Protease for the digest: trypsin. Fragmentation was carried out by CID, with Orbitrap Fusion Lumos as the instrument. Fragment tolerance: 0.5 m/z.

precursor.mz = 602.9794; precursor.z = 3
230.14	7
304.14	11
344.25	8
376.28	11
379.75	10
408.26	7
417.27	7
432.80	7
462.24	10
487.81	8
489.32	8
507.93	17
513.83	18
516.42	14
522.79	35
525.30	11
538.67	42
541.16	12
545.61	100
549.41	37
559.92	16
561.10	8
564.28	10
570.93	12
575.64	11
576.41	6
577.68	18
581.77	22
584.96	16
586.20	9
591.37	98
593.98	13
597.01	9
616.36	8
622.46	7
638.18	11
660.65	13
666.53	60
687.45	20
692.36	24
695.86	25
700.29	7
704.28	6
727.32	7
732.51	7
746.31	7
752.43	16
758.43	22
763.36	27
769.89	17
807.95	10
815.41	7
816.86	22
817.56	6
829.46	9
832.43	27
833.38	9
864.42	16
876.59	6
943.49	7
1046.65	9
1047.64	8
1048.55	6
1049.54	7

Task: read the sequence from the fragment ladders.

The neutral mass is 1805.916 Da for the 3+ precursor at m/z 602.9794.

y ions, from the C-terminus, starting at water plus a proton (19.018):
y2 304.14: +285.12 = a gap, perhaps E + R, or V + W
y3 417.27: +113.13 = L/I
y4 564.28: +147.01 = perhaps F, or M(+15.99)
y5 692.36: +128.08 = Q
y6 763.36: +71.00 = A
y7 864.42: +101.06 = T
y9 1049.54: +185.12 = a gap, perhaps A + N, or G + Q
Gap from the last y ion to MH+: 757.38 = an open gap

b series, N-terminal end first, starting from the mass of a proton (1.007):
b(n) 616.36: +615.35 = an open gap
b(n) 687.45: +71.09 = A
b(n) 758.43: +70.98 = A
b(n) 815.41: +56.98 = G
b(n) 943.49: +128.08 = Q

Combined: (615.35 Da)AAGQTAQ(147.01 Da)L(285.12 Da). These steps give only the mass of each gap. Leu and Ile weigh the same, so both are written L.

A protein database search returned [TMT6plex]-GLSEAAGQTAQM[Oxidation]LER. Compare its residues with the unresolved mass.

Gap 615.35 -> [TMT6plex]-GLSE (615.343)
Gap 147.01 -> M[Oxidation] (147.035)
Gap 285.12 -> ER (285.144)
Calculated mass 1805.914 Da; observed 1805.916 Da.

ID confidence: 99%
What each peak is: b10-H2O++ = 549.41, b9++ = 522.79, y6 = 763.36, y5 = 692.36, b14++ = 816.86, b6 = 758.43, b5 = 687.45, b9-H2O++ = 513.83, y7 = 864.42, y9-H2O++ = 516.42, y9++ = 525.30, y2 = 304.14, y4 = 564.28, b14-H2O++ = 807.95, y8-H2O++ = 487.81, b4 = 616.36, y3 = 417.27, y9 = 1049.54, b7++ = 408.26, b8 = 943.49, y6-NH3 = 746.31, b7 = 815.41, y7++ = 432.80, b11++ = 622.46, y13++ = 704.28